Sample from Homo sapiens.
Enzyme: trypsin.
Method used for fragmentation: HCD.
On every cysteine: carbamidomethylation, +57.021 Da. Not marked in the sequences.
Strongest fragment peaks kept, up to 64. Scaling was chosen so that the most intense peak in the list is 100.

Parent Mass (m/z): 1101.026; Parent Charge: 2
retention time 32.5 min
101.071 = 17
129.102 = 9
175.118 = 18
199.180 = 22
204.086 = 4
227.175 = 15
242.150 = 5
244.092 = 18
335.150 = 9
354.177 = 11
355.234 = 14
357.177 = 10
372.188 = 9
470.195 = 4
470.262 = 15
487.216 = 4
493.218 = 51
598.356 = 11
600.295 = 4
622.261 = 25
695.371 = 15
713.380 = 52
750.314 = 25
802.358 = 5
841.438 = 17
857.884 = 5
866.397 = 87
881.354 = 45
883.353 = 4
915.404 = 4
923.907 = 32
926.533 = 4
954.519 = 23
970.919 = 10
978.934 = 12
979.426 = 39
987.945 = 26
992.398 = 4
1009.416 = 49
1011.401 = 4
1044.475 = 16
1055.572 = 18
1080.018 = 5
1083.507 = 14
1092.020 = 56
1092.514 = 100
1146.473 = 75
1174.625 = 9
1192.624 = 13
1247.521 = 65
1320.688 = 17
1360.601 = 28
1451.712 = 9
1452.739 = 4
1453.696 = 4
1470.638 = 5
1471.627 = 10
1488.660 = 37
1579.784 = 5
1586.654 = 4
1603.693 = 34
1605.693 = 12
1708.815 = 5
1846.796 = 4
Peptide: LLQDKDQLTHQMQEGTCR
Confidence: high
Elemental formula: C89H149N29O32S2 | Bond coverage: 16 of 17 | Neutral mass: 2200.037 Da | Residues whose order the peaks leave open: G15-T16
Matched peaks:
101.071 = 17 (Q immonium)
129.102 = 9 (?)
175.118 = 18 (y(1)+)
199.180 = 22 (a(2)+)
204.086 = 4 (?)
227.175 = 15 (b(2)+)
242.150 = 5 (internal LQ)
244.092 = 18 (internal QD)
335.150 = 9 (y(2)+)
354.177 = 11 (?)
355.234 = 14 (b(3)+)
357.177 = 10 (internal LQD)
372.188 = 9 (internal QDK)
470.195 = 4 (?)
470.262 = 15 (b(4)+)
487.216 = 4 (internal QDKD)
493.218 = 51 (y(4)+)
598.356 = 11 (b(5)+)
600.295 = 4 (?)
622.261 = 25 (y(5)+)
695.371 = 15 (b(6)-H2O+)
713.380 = 52 (b(6)+)
750.314 = 25 (y(6)+)
802.358 = 5 (y(13)++)
841.438 = 17 (b(7)+)
857.884 = 5 (y(14)-NH3++)
866.397 = 87 (y(14)++)
881.354 = 45 (y(7)+)
883.353 = 4 (?)
915.404 = 4 (y(15)-NH3++)
923.907 = 32 (y(15)++)
926.533 = 4 (a(8)+)
954.519 = 23 (b(8)+)
970.919 = 10 (?)
978.934 = 12 (y(16)-H2O++)
979.426 = 39 (y(16)-NH3++)
987.945 = 26 (y(16)++)
992.398 = 4 (y(8)-NH3+)
1009.416 = 49 (y(8)+)
1011.401 = 4 (?)
1044.475 = 16 (y(17)++)
1055.572 = 18 (b(9)+)
1080.018 = 5 (?)
1083.507 = 14 (?)
1092.020 = 56 (prec-H2O++)
1092.514 = 100 (prec-NH3++)
1146.473 = 75 (y(9)+)
1174.625 = 9 (b(10)-H2O+)
1192.624 = 13 (b(10)+)
1247.521 = 65 (y(10)+)
1320.688 = 17 (b(11)+)
1360.601 = 28 (y(11)+)
1451.712 = 9 (b(12)+)
1452.739 = 4 (?)
1453.696 = 4 (?)
1470.638 = 5 (y(12)-H2O+)
1471.627 = 10 (y(12)-NH3+)
1488.660 = 37 (y(12)+)
1579.784 = 5 (b(13)+)
1586.654 = 4 (y(13)-NH3+)
1603.693 = 34 (y(13)+)
1605.693 = 12 (?)
1708.815 = 5 (b(14)+)
1846.796 = 4 (y(15)+)